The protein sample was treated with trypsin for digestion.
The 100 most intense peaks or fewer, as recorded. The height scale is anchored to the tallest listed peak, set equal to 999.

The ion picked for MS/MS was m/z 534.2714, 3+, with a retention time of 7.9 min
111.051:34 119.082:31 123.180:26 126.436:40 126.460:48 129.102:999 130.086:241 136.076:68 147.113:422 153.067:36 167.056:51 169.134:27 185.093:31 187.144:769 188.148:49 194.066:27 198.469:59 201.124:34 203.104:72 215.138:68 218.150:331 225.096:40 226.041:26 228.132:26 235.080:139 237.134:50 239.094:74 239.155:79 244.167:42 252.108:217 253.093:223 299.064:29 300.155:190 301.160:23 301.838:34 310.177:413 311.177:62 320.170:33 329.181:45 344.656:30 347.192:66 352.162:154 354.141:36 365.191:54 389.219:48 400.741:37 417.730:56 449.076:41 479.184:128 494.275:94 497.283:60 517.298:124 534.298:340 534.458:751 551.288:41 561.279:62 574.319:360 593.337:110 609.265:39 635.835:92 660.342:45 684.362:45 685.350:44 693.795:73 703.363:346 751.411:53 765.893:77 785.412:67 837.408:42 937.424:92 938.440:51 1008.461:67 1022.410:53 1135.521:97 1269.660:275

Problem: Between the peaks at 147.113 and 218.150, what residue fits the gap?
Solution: The gap amounts to 71.037; the matching residue is alanine (A) at residue mass 71.037.

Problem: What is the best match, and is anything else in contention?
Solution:
#1 LKDHVASM[Oxidation]EGGLEAK, firm, 99%

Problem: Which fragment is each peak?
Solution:
m/z 129.102: y1-H2O
m/z 130.086: y1-NH3
m/z 147.113: y1
m/z 201.124: y2-NH3
m/z 218.150: y2
m/z 228.132: int. GGL
m/z 300.155: int. GLE
m/z 301.160: int. GLE iso1
m/z 329.181: y3-H2O
m/z 347.192: y3
m/z 352.162: int. DHV
m/z 494.275: b4
m/z 517.298: y5
m/z 574.319: y6
m/z 593.337: b5
m/z 685.350: y7-H2O
m/z 703.363: y7
m/z 751.411: b7
m/z 937.424: y9
m/z 1008.461: y10

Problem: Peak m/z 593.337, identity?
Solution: The ion b5 accounts for m/z 593.337: the first 5 residues (LKDHV), charge 1+.

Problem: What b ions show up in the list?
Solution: b4, b5 and b7.

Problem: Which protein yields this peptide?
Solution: Metal resistance protein YCF1 (SMACR_01966, A0A8S8ZFP1), residues 1430 to 1444.

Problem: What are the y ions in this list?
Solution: y1, y2, y3, y5, y6, y7, y9 and y10.